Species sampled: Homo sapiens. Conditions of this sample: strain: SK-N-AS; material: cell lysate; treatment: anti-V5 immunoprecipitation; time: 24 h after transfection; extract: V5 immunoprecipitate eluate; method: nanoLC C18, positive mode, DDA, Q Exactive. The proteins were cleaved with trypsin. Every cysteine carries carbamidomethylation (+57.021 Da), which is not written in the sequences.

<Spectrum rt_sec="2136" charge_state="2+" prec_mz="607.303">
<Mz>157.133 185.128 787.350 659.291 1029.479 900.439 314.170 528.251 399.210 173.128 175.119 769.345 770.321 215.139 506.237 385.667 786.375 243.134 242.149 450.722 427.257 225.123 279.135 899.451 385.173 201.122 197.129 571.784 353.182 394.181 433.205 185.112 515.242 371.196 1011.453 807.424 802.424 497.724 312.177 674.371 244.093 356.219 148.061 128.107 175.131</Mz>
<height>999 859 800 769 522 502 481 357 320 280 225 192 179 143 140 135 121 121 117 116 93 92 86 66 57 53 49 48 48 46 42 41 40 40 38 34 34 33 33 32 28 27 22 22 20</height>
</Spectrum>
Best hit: ALELQMESHR
Certainty: 99%
Competing matches: none in contention
Mods: none
Calculated monoisotopic mass: 1212.5921 Da
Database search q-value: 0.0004
From protein: Kinesin heavy chain isoform 5A (KIF5A, Q12840)
Location: 698-707
Observed mass: 1212.591 Da
Order not shown by the fragments: none
Fragment annotation:
- a2, 157.133
- b2, 185.128
- y6, 787.350
- y5, 659.291
- y8, 1029.479
- y7, 900.439
- b3, 314.170
- y4, 528.251
- y3, 399.210
- y1, 175.119
- y6-18, 769.345
- y6-17, 770.321
- int LE-28, 215.139
- y8-18^2, 506.237
- y6-17^2, 385.667
- int LE, 243.134
- int LQ, 242.149
- y7^2, 450.722
- b4, 427.257
- int LE-18, 225.123
- y6-18^2, 385.173
- y9^2, 571.784
- y6^2, 394.181
- y8^2, 515.242
- y2, 312.177
- int LEL, 356.219